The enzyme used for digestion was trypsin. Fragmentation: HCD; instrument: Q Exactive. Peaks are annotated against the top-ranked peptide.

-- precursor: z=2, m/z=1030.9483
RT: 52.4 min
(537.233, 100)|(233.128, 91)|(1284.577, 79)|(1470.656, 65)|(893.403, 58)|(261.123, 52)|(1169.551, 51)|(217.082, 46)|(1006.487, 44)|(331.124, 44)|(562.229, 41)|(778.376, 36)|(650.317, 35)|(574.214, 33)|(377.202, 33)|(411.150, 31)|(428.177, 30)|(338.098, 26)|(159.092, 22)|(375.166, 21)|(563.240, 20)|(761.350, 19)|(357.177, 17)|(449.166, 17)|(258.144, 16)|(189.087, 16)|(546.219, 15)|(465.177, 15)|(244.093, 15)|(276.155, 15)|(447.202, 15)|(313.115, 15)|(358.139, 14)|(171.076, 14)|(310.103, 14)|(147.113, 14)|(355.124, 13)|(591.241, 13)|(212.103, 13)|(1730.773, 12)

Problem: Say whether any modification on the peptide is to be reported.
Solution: Yes. Present: carbamidomethylation on C13.

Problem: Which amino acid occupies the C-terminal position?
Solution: K, that is, lysine.

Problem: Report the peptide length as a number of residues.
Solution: It contains 16 residues.

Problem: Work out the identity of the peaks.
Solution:
- y1+, 147.11
- y2+, 276.16
- y3+, 377.20
- y4+, 537.23
- y5+, 650.32
- y6+, 778.38
- y7+, 893.40
- y8+, 1006.49
- y9+, 1169.55
- y10+, 1284.58
- y11+, 1470.66
- y13+, 1730.77
- b2+, 217.08
- b3+, 331.12
- b4+, 428.18
- b5+, 591.24
- y2-H2O+, 258.14
- y6-NH3+, 761.35
- b3-H2O+, 313.12
- b4-NH3+, 411.15
- b5-NH3+, 574.21
- a2+, 189.09
- internal-NP, 212.10
- internal-PY-CO, 233.13
- internal-DQ, 244.09
- internal-PY, 261.12
- internal-LDQ, 357.18
- internal-NPY, 375.17
- internal-PYW, 447.20
- internal-YWD, 465.18
- internal-PYWD, 562.23
- imm. W, 159.09

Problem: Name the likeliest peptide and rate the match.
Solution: TDNPYWDYLDQIC[Carbamidomethyl]TEK
Probability correct: 99%